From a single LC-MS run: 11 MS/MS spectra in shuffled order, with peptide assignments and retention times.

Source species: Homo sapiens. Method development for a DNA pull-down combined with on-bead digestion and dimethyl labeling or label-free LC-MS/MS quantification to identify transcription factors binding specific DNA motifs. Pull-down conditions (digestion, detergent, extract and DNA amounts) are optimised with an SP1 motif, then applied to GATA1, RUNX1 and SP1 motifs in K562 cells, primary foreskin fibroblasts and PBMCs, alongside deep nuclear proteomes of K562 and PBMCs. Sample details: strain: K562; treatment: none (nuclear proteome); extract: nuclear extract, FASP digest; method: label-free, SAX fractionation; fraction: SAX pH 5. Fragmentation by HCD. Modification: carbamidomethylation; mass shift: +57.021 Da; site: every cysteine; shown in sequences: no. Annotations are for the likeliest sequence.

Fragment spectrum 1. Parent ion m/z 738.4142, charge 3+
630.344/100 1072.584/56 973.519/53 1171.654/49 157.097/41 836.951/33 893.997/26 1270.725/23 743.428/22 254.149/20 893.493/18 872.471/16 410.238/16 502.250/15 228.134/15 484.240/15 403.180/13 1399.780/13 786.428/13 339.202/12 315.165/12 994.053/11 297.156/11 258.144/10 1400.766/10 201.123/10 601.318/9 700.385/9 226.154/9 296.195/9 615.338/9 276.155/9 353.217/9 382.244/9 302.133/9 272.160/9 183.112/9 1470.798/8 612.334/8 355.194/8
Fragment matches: 276.155 [y2], 630.344 [y5], 872.471 [y7], 973.519 [y8], 1072.584 [y9], 1171.654 [y10], 1270.725 [y11], 700.385 [y12²⁺], 786.428 [y14²⁺], 836.951 [y15²⁺], 893.493 [y16²⁺], 157.097 [b2], 228.134 [b3], 315.165 [b4], 743.428 [b8], 1470.798 [b15], 258.144 [y2-H2O], 612.334 [y5-H2O], 297.156 [b4-H2O], 410.238 [b5-H2O], 183.112 [internal SL-H2O], 201.123 [internal SL], 226.154 [internal PK], 254.149 [internal ASL-H2O], 272.160 [internal ASL], 302.133 [internal TAE], 355.194 [internal PKE], 403.180 [internal TTAE], 484.240 [internal PKEE], 893.997 [y16²⁺+i]
Peptide call: GVASLLTTAEVVVTEIPKEEK
Match confidence: 0.99
tR = 220.2 min

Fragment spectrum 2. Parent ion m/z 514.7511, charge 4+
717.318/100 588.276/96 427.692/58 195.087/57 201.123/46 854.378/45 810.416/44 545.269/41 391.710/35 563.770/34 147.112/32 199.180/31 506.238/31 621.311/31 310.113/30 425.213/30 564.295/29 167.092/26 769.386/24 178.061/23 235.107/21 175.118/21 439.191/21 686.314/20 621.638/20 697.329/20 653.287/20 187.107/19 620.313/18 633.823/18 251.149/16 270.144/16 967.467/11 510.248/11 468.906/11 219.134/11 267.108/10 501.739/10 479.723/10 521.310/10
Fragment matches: 175.118 [y1], 425.213 [y3], 588.276 [y4], 717.318 [y5], 854.378 [y6], 427.692 [y6²⁺], 967.467 [y7], 633.823 [y10²⁺], 621.311 [y15³⁺], 195.087 [b2], 310.113 [b3], 653.287 [b6], 439.191 [b8²⁺], 545.269 [b10²⁺], 506.238 [b5-H2O], 479.723 [b9-H2O²⁺], 167.092 [a2], 510.248 [precursor-H2O⁴⁺], 187.107 [internal SV], 251.149 [internal IH], 267.108 [internal EH]
Peptide call: GHDITEHSVLIHEYYSR
Match confidence: 0.99
tR = 53.4 min

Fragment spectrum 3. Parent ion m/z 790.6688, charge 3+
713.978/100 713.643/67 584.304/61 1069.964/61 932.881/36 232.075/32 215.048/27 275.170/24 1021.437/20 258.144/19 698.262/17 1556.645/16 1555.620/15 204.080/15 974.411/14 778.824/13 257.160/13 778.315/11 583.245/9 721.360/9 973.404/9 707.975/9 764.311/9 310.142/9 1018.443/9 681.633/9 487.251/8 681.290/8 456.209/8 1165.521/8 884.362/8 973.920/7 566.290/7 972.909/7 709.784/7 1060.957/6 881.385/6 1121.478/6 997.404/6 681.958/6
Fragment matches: 275.170 [y2], 487.251 [y4], 584.304 [y5], 721.360 [y6], 881.385 [y7], 1018.443 [y8], 1165.521 [y9], 972.909 [y16²⁺], 1021.437 [y17²⁺], 681.290 [y17³⁺], 1069.964 [y18²⁺], 713.643 [y18³⁺], 232.075 [b2], 257.160 [y2-H2O], 258.144 [y2-NH3], 566.290 [y5-H2O], 1060.957 [y18-H2O²⁺], 204.080 [a2], 310.142 [internal PPD], 713.978 [y18³⁺+i], 973.404 [y16²⁺+i]
Peptide call: ACPPSEGDDYIFHCHPPDQK
Match confidence: 0.99
tR = 58.4 min

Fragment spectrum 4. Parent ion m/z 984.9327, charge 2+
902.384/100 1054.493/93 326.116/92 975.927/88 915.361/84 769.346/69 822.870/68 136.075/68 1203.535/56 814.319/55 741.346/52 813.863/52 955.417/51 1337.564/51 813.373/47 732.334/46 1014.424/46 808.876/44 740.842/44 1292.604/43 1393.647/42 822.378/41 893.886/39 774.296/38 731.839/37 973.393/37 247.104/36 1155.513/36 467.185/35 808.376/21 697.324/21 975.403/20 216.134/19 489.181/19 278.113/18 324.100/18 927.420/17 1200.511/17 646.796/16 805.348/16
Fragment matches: 326.116 [y2], 489.181 [y3], 814.319 [y6], 915.361 [y7], 1014.424 [y8], 1200.511 [y9], 1337.564 [y10], 216.134 [b2], 769.346 [b7], 955.417 [b8], 1054.493 [b9], 1292.604 [b11], 646.796 [b11²⁺], 1393.647 [b12], 697.324 [b12²⁺], 740.842 [b13²⁺], 822.378 [b14²⁺], 902.384 [b15²⁺], 731.839 [b13-H2O²⁺], 732.334 [b13-NH3²⁺], 813.373 [b14-H2O²⁺], 813.863 [b14-NH3²⁺], 893.886 [b15-NH3²⁺], 741.346 [a7], 975.927 [precursor-H2O²⁺], 324.100 [internal YC], 136.075 [imm. Y]
Peptide call: SKEESAHWVTHTSYCF
Match confidence: 0.99
tR = 61.1 min

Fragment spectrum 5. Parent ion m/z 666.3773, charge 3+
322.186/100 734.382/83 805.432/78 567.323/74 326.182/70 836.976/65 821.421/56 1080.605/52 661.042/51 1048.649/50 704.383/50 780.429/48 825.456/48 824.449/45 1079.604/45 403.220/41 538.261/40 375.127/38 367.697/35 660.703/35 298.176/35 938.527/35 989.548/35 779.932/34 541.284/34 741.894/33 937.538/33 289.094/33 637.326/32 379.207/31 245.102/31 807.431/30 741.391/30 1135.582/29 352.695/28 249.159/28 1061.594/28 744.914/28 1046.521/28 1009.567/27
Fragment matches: 326.182 [y3], 567.323 [y6], 704.383 [y7], 352.695 [y7²⁺], 805.432 [y8], 403.220 [y8²⁺], 989.548 [y10], 824.449 [b7], 937.538 [b8], 1079.604 [b10], 779.932 [b15²⁺], 807.431 [b7-NH3], 1061.594 [b10-H2O], 660.703 [precursor-NH3³⁺], 322.186 [internal ALH], 379.207 [internal HGAL], 661.042 [precursor-NH3³⁺+i], 780.429 [b15²⁺+i], 825.456 [b7+i], 1080.605 [b10+i]
Peptide call: KPLQEVEIAAITHGALHGL
Match confidence: 0.99
tR = 148.6 min

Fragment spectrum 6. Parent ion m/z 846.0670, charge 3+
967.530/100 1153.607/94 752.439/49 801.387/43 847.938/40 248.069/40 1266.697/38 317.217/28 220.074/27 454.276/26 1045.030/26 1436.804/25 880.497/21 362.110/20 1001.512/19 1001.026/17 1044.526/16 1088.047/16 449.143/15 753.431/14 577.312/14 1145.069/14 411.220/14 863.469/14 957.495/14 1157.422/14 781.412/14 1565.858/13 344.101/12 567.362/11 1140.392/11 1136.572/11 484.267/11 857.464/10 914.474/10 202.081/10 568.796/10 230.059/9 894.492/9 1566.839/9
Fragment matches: 317.217 [y3], 454.276 [y4], 567.362 [y5], 752.439 [y7], 880.497 [y8], 967.530 [y9], 484.267 [y9²⁺], 1153.607 [y10], 577.312 [y10²⁺], 1266.697 [y11], 1436.804 [y13], 1565.858 [y14], 957.495 [y17²⁺], 1001.026 [y18²⁺], 1044.526 [y19²⁺], 1088.047 [y20²⁺], 1145.069 [y21²⁺], 248.069 [b2], 362.110 [b3], 449.143 [b4], 1157.422 [b11], 863.469 [y8-NH3], 1136.572 [y10-NH3], 568.796 [y10-NH3²⁺], 847.938 [y15-H2O²⁺], 230.059 [b2-H2O], 344.101 [b3-H2O], 1140.392 [b11-NH3], 220.074 [a2], 202.081 [internal SN], 1045.030 [y19²⁺+i]
Peptide call: CSNSSSSNFEGLLWSQGQLHGLK
Match confidence: 0.99
tR = 151.5 min

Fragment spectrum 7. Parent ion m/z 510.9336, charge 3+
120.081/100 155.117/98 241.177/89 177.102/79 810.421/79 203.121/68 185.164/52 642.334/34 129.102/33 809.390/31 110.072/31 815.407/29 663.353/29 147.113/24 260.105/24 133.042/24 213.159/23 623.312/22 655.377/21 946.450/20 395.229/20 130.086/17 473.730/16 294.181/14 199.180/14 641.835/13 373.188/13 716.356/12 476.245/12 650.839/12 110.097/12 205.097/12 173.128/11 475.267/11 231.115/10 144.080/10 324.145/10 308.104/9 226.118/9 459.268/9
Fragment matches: 147.113 [y1], 476.245 [y4], 623.312 [y5], 809.390 [y6], 946.450 [y7], 473.730 [y7²⁺], 650.839 [y10²⁺], 716.356 [y11²⁺], 231.115 [b2], 129.102 [y1-H2O], 130.086 [y1-NH3], 641.835 [y10-H2O²⁺], 642.334 [y10-NH3²⁺], 203.121 [a2], 373.188 [internal MQL], 110.072 [imm. H], 120.081 [imm. F]
Peptide call: VMQLIHWFTNNK
Match confidence: 0.99
tR = 140.4 min

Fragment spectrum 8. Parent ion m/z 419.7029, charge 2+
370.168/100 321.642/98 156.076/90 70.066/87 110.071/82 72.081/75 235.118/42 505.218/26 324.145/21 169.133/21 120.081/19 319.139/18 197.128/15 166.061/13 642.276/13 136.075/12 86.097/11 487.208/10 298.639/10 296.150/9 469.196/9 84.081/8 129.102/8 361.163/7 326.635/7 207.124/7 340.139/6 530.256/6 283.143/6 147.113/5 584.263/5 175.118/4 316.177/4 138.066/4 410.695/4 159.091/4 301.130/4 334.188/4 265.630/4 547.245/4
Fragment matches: 156.076 [y1], 319.139 [y2], 505.218 [y3], 642.276 [y4], 321.642 [y4²⁺], 370.168 [y5²⁺], 197.128 [b2], 334.188 [b3], 138.066 [y1-H2O], 301.130 [y2-H2O], 487.208 [y3-H2O], 316.177 [b3-H2O], 169.133 [a2], 410.695 [precursor-H2O²⁺], 207.124 [internal PH-CO], 235.118 [internal PH], 296.150 [internal HW-CO], 324.145 [internal HW], 584.263 [internal PHWY], 70.066 [imm. P], 72.081 [imm. V], 110.071 [imm. H], 136.075 [imm. Y], 159.091 [imm. W]
Peptide call: VPHWYH
Match confidence: 0.98
tR = 24.2 min

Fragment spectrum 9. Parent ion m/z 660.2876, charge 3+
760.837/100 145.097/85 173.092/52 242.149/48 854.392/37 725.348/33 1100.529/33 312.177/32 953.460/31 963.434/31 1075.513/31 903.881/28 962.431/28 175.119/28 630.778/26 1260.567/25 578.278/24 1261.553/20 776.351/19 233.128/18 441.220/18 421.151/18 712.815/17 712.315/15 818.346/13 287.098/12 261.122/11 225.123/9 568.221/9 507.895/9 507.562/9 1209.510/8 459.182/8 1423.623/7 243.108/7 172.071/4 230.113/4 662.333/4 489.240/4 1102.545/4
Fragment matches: 175.119 [y1], 312.177 [y2], 441.220 [y3], 578.278 [y4], 725.348 [y5], 854.392 [y6], 953.460 [y7], 1100.529 [y8], 1260.567 [y9], 630.778 [y9²⁺], 1423.623 [y10], 712.315 [y10²⁺], 760.837 [y11²⁺], 818.346 [y12²⁺], 903.881 [y14²⁺], 173.092 [b2], 230.113 [b3], 459.182 [b5], 145.097 [a2], 172.071 [internal GN], 233.128 [internal PY-CO], 243.108 [internal AGN], 261.122 [internal PY], 287.098 [internal GND], 421.151 [internal PYC], 568.221 [internal PYCF], 712.815 [y10²⁺+i]
Peptide call: TAGNDPYCFVEFHEHR
Match confidence: 0.99
tR = 74.7 min

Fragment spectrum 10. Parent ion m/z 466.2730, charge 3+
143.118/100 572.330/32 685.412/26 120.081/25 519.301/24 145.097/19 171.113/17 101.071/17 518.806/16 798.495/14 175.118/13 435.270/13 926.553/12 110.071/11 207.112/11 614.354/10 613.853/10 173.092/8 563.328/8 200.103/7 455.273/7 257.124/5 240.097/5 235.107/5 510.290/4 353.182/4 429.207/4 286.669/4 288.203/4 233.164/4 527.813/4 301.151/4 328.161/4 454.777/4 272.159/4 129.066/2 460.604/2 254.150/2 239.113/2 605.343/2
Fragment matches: 175.118 [y1], 288.203 [y2], 435.270 [y3], 572.330 [y4], 286.669 [y4²⁺], 685.412 [y5], 798.495 [y6], 926.553 [y7], 527.813 [y8²⁺], 563.328 [y9²⁺], 613.853 [y10²⁺], 171.113 [b2], 272.159 [b3], 519.301 [y8-NH3²⁺], 605.343 [y10-NH3²⁺], 254.150 [b3-H2O], 143.118 [a2], 145.097 [internal TA-CO], 173.092 [internal TA], 200.103 [internal AQ], 257.124 [internal QQ], 301.151 [internal TAQ], 328.161 [internal AQQ], 429.207 [internal TAQQ], 101.071 [imm. Q], 110.071 [imm. H], 120.081 [imm. F], 614.354 [y10²⁺+i]
Peptide call: GITAQQIIHFLR
Match confidence: 0.99
tR = 156.3 min

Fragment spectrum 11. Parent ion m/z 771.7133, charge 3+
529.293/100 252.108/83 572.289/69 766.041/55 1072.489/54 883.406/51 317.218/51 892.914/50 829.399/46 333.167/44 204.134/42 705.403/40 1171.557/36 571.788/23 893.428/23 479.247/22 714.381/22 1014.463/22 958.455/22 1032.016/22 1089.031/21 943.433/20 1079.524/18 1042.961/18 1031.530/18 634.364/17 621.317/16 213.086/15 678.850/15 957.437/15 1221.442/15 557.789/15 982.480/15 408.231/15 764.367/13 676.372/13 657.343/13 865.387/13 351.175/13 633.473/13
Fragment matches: 204.134 [y2], 317.218 [y3], 529.293 [y5], 714.381 [y7], 829.399 [y8], 958.455 [y9], 1072.489 [y10], 1171.557 [y11], 1031.530 [y20²⁺], 252.108 [b2], 351.175 [b3], 634.364 [b6], 705.403 [b7], 479.247 [b9²⁺], 571.788 [b11²⁺], 621.317 [b12²⁺], 892.914 [b17²⁺], 1079.524 [y21-H2O²⁺], 333.167 [b3-H2O], 766.041 [precursor-NH3³⁺], 213.086 [internal PD]
Peptide call: HNVGLLAHDGQVNEDGQPDLGK
Match confidence: 0.99
tR = 51.9 min